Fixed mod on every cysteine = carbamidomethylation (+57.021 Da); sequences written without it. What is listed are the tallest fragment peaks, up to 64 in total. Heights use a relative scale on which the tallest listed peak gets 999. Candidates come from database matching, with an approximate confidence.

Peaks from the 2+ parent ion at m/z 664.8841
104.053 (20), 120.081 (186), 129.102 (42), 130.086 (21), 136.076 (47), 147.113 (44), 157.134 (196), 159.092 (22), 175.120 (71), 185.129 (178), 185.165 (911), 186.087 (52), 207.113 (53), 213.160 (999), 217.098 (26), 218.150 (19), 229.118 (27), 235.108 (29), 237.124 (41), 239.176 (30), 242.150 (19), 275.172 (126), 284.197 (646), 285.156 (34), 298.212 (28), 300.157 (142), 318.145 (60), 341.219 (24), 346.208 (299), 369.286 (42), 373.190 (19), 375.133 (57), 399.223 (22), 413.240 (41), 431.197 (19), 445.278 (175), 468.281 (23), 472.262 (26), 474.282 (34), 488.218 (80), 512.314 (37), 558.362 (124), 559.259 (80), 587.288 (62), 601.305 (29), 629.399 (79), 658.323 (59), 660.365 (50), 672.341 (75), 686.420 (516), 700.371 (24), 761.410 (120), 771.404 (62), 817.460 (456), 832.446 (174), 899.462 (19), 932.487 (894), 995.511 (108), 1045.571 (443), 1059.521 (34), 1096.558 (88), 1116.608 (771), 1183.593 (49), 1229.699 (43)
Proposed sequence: VLALDMGALVAGAK
Certainty: 0.99
Other possibilities: nothing close
Mods: none
Molecular formula: C59H105N15O17S
Explained intensity: 80%
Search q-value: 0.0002
Neutral mass: 1327.754 Da
Residues the ladder does not order: none
Peak assignments: 147.113 = y1, 218.150 = y2, 275.172 = y3, 346.208 = y4, 445.278 = y5, 558.362 = y6, 629.399 = y7, 686.420 = y8, 817.460 = y9, 932.487 = y10, 1045.571 = y11, 1116.608 = y12, 1229.699 = y13, 213.160 = b2, 284.197 = b3, 700.371 = b7, 771.404 = b8, 129.102 = y1-H2O, 130.086 = y1-NH3, 185.165 = a2, 157.134 = internal-LA-CO, 185.129 = internal-LA, 229.118 = internal-LD, 242.150 = internal-GAL, 298.212 = internal-LAL, 300.157 = internal-ALD, 341.219 = internal-GALV, 373.190 = internal-MGAL, 375.133 = internal-DMGA, 413.240 = internal-LALD, 431.197 = internal-ALDM, 104.053 = M immonium

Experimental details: Material from Enterobacter cloacae was analysed. Sample details: strain: ATCC 23355; material: cell lysate; extract: streptavidin enrichment of click-labelled proteins. Enzyme: trypsin. Instrument | Q Exactive Plus. Charge deconvolution was applied to those fragments whose charge was readable.